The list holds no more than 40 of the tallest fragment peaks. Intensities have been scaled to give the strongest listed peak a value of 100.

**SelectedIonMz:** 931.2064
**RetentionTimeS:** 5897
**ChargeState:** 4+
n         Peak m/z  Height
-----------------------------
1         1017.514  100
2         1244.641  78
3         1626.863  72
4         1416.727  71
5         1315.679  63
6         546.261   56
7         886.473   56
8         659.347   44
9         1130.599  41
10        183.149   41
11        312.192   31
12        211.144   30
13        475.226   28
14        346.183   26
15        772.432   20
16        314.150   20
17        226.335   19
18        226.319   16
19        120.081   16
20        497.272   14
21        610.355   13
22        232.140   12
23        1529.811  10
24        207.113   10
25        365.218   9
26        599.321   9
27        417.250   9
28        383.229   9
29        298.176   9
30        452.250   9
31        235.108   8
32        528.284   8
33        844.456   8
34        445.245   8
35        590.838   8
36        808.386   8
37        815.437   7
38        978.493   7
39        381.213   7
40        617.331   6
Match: EDQKGEEQTIEALKQDSFPISLEQAVTDAAMATK (60%)
Neutral mass: 3720.796 Da
Peak labels:
F immonium 120.08
y8 808.39
y10 978.49
Likely co-fragmented peptide: FSPLTANLMNLLAENGR (2+), giving y2 232.14, b2 235.11, y3 346.18, b4 445.25, y4 475.23, y5 546.26, b6 617.33, y6 659.35, y7 772.43, b8 844.46, y8 886.47, y9 1017.51, y10 1130.60, y11 1244.64, y12 1315.68, y13 1416.73, y14 1529.81, y15 1626.86

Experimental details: The material is from Rattus norvegicus. Sample conditions: strain: Brown Norway; material: visual cortex; treatment: orchiectomy. The protease here was trypsin. Measurements were performed with Orbitrap Exploris 480 as the instrument.